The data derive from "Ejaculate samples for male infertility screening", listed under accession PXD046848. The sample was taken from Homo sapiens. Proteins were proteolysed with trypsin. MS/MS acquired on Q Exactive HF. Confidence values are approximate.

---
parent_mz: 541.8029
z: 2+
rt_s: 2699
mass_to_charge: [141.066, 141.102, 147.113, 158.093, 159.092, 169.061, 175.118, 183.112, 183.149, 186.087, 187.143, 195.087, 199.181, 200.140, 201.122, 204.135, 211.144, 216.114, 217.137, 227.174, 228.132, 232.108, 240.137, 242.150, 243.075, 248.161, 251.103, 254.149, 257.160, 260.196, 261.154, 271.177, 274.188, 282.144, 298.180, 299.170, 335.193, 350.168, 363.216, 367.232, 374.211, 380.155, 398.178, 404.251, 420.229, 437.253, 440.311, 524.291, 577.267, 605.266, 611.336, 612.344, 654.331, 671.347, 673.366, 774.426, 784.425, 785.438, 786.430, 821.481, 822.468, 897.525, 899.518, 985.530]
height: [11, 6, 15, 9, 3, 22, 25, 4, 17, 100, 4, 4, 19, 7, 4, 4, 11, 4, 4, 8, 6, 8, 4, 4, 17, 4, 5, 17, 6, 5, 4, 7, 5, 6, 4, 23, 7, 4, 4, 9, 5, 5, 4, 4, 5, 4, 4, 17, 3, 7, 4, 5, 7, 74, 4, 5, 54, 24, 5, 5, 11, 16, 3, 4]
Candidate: ANIIFSYVR
Probability: 0.99
Mods: none
Chemical formula: C51H79N13O13
Cleavages seen: 7 of 8
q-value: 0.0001
Organism: Homo sapiens
Precursor neutral mass: 1081.591 Da
Order not shown by the fragments: A1-N2
Peaks accounted for: b2 186.087, y5 671.347, y6 784.425, y1 175.118, b3 299.170, b2-NH3 169.061, internal II-CO 199.181, y4 524.291, y7 897.525, a2 158.093, internal II 227.174, internal NI-CO 200.140, a3 271.177, y5-NH3 654.331, y2-NH3 257.160, internal NI 228.132, b3-NH3 282.144, y2 274.188, internal SY 251.103, y3-NH3 420.229, internal SYV 350.168, y3 437.253